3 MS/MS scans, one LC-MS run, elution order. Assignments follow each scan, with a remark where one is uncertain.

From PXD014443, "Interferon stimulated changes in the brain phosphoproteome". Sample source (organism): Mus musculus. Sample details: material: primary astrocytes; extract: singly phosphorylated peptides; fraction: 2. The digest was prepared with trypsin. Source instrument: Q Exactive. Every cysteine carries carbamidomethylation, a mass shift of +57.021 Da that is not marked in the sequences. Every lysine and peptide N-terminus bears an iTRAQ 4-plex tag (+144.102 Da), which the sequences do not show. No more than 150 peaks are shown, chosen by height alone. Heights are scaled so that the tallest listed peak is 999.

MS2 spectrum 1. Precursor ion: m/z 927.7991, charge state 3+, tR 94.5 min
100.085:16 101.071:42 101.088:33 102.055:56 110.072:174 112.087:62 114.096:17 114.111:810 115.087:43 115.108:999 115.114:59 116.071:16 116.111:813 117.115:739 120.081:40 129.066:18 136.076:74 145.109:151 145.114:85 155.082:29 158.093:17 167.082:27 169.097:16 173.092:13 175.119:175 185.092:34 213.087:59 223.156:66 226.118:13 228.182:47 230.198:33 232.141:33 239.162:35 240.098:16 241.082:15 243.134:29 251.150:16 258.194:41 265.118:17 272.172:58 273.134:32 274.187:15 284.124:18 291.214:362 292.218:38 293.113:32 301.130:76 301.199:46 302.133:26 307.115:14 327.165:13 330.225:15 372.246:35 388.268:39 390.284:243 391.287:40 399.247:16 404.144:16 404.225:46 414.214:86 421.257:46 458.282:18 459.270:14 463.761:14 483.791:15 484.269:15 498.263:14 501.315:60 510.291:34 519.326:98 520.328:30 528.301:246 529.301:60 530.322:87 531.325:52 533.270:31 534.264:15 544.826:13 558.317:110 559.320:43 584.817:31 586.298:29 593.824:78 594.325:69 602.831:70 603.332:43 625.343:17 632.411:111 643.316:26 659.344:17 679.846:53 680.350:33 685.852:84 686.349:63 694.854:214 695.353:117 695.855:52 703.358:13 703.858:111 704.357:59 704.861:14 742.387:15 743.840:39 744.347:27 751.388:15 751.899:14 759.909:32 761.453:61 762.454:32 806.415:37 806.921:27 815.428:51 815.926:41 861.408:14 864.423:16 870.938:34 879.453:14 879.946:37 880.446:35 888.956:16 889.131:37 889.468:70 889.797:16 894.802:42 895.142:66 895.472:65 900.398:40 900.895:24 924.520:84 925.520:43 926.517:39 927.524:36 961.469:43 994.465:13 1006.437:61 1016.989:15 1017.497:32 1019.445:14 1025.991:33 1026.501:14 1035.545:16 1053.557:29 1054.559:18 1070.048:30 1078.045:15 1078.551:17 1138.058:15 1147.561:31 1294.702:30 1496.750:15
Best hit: ARSS[+79.9663]PKSSDSDLQEYELEVK isolated at M+1
Estimated probability: 40%
Other contenders: ARSSPKSS[+79.9663]DSDLQEYELEVK isolated at M+1 (prob. 20%); ARSSPKS[+79.9663]SDSDLQEYELEVK isolated at M+1 (prob. 15%); ARSSPKSSDS[+79.9663]DLQEYELEVK isolated at M+1 (prob. 15%)
The doubt is over which residue is modified.
Peak labels, taking the likeliest candidate:
Q immonium 101.071
E immonium 102.055
R-NH3 immonium 112.087
reporter ion 114.111
reporter ion 115.108
reporter ion 115.114
reporter ion 116.111
reporter ion 117.115
Y immonium 136.076
cleaved tag 145.109
int EL 243.134
int EY-CO 265.118
y1-NH3 274.187
y1 291.214
y1+i 292.218
int EY 293.113
b2 372.246
y2 390.284
y2+i 391.287
b6(2+) 498.263
y3-H2O 501.315
y3 519.326
y3+i 520.328
b4-H3PO4 528.301
b4-H3PO4+i 529.301
b7-NH3(2+) 533.270
b9-H3PO4(2+) 593.824
b9-H3PO4(2+)+i 594.325
b5-H3PO4 625.343
y4 632.411
int PKSSD 659.344
b11-H3PO4(2+) 694.854
b11-H3PO4(2+)+i 695.353
b11-H3PO4(2+)+2i 695.855
b11(2+) 743.840
b11(2+)+i 744.347
b12-H3PO4(2+) 751.388
y5 761.453
y5+i 762.454
b13-H3PO4(2+) 815.428
b13-H3PO4(2+)+i 815.926
b13(2+) 864.423
b14-H3PO4(2+) 879.946
b14-H3PO4(2+)+i 880.446
precursor-H3PO4(3+) 894.802
precursor-H3PO4(3+)+i 895.142
precursor-H3PO4(3+)+2i 895.472
y6 924.520
y6+i 925.520
y6+2i 926.517
y6+3i 927.524
b15-H3PO4(2+) 961.469
b16-H3PO4(2+) 1025.991
b16-H3PO4(2+)+i 1026.501
y7-H2O 1035.545
y7 1053.557
y7+i 1054.559
y16(2+) 1078.045
y16(2+)+i 1078.551
y9 1294.702
y11 1496.750

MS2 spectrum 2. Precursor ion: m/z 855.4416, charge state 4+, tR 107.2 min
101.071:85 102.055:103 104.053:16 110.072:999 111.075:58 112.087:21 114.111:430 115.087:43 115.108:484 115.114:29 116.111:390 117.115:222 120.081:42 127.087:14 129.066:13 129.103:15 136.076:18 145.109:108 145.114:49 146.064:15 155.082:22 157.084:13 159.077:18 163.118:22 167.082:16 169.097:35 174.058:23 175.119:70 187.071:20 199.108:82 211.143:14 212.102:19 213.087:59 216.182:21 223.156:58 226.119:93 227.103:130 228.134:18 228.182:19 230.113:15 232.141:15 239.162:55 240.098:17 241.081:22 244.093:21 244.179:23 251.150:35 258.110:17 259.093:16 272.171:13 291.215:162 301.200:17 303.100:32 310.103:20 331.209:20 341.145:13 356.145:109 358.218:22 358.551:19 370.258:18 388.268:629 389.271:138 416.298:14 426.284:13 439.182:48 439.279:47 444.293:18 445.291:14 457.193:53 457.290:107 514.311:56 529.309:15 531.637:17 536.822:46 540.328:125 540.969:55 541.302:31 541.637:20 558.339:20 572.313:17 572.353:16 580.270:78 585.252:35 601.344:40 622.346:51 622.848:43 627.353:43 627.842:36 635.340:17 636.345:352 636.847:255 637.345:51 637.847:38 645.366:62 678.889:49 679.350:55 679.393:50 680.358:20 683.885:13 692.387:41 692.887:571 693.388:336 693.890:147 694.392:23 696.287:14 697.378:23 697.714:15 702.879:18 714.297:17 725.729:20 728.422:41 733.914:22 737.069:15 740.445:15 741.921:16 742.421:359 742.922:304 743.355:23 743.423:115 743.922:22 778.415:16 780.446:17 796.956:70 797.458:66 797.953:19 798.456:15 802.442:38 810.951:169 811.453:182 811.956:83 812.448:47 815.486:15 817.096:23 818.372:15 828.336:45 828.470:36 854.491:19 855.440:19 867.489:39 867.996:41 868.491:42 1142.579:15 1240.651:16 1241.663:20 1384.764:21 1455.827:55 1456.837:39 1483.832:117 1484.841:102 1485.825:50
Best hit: VSIQSRPGSSQLVHIPEETQENISTS[+79.9663]PK isolated at M+2
Estimated probability: 95%
Peak labels:
Q immonium 101.071
E immonium 102.055
H immonium 110.072
H immonium+i 111.075
R-NH3 immonium 112.087
reporter ion 114.111
reporter ion 115.108
reporter ion 115.114
reporter ion 116.111
reporter ion 117.115
int PG-CO 127.087
cleaved tag 145.109
int PG 155.082
int PE-CO 199.108
int IP 211.143
int TQ-H2O 212.102
a1 216.182
int HI-CO 223.156
int PE 227.103
int NI 228.134
int TQ 230.113
int QE-H2O 240.098
int EE-H2O 241.081
int EN 244.093
b1 244.179
int HI 251.150
int QE 258.110
int EE 259.093
y1 291.215
b2 331.209
int PEE 356.145
y2-H2O 370.258
y2 388.268
y2+i 389.271
a3 416.298
b3-H2O 426.284
b3 444.293
int PEET 457.193
y3-H3PO4 457.290
b14(3+) 540.969
b14(3+)+i 541.302
b14(3+)+2i 541.637
y4-H3PO4 558.339
b10(2+) 572.313
b4 572.353
int PEETQ 585.252
b11(2+) 636.345
b11(2+)+i 636.847
b11(2+)+2i 637.345
b11(2+)+3i 637.847
y5-H3PO4 645.366
b12-H2O(2+) 683.885
b12(2+) 692.887
b12(2+)+i 693.388
b12(2+)+2i 693.890
b12(2+)+3i 694.392
int PEETQE 714.297
b13-NH3(2+) 733.914
b13(2+) 742.421
b13(2+)+i 742.922
b13(2+)+2i 743.423
b13(2+)+3i 743.922
b14-NH3(2+) 802.442
b14(2+) 810.951
b14(2+)+i 811.453
b14(2+)+2i 811.956
b6 815.486
b15(2+) 867.489
b15(2+)+i 867.996
b15(2+)+2i 868.491
b12 1384.764
b13 1483.832
b13+i 1484.841

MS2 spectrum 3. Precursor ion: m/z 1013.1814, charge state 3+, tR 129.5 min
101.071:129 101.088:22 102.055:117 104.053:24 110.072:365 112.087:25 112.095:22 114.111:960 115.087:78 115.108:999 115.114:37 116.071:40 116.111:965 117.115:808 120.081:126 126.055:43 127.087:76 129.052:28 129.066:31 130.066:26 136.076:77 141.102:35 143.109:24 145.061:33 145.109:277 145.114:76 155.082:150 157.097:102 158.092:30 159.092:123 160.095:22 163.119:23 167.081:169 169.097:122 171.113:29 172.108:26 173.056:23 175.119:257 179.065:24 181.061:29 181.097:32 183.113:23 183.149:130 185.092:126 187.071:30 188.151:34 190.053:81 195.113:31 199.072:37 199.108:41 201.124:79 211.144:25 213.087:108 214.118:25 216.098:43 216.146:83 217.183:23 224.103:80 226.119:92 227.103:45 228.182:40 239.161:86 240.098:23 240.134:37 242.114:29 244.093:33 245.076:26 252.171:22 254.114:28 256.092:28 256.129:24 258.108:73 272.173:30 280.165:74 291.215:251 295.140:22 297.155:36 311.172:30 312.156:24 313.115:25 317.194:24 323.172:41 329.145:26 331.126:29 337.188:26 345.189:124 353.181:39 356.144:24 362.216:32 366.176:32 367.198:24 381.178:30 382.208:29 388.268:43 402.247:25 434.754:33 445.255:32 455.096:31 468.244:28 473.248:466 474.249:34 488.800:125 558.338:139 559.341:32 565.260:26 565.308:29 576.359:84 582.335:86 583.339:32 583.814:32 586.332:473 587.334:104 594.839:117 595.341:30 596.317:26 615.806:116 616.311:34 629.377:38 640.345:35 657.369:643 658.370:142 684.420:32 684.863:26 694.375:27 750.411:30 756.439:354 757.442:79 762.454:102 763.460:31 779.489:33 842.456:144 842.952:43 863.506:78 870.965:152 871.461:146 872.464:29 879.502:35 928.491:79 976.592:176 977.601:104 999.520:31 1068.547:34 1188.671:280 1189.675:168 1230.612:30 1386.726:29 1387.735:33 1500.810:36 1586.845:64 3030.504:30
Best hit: AEQLAVN[+0.9840]GAS[+79.9663]LGPSISEPDLTSVKER
Estimated probability: 85%
Other contenders: something unlisted (prob. 15%)
Peak labels:
Q immonium 101.071
E immonium 102.055
R-NH3 immonium 112.087
reporter ion 114.111
reporter ion 115.108
reporter ion 115.114
reporter ion 116.111
reporter ion 117.115
int GP-CO 127.087
int GA 129.066
int N[+0.9840]G-CO 145.061
cleaved tag 145.109
int GP 155.082
int PS-CO 157.097
y1-NH3 158.092
int PS-H2O 167.081
int AV 171.113
int N[+0.9840]G 173.056
y1 175.119
int SI-H2O 183.113
int PS 185.092
a1 188.151
int EP-CO 199.108
int SI 201.124
int PD 213.087
b1 216.146
int GPS-H2O 224.103
int EP 227.103
int EQ-H2O 240.098
int GPS 242.114
int N[+0.9840]GA 244.093
int EQ 258.108
a2 317.194
b2 345.189
int KE 402.247
a3 445.255
b3 473.248
b3+i 474.249
y7(2+) 488.800
a4 558.338
a4+i 559.341
y3 576.359
b4 586.332
b4+i 587.334
y9(2+) 594.839
y9(2+)+i 595.341
a5 629.377
b5-NH3 640.345
b5 657.369
b5+i 658.370
y12-H2O(2+) 750.411
b6 756.439
b6+i 757.442
y5 762.454
y5+i 763.460
y14-H2O(2+) 842.456
y14-H2O(2+)+i 842.952
y6 863.506
y15-H2O(2+) 870.965
y15-H2O(2+)+i 871.461
b8 928.491
y7 976.592
y7+i 977.601
b9 999.520
b10-H3PO4 1068.547
y9 1188.671
y9+i 1189.675
y11-H2O 1386.726
y11-H2O+i 1387.735
y12-NH3 1500.810
y13-H2O 1586.845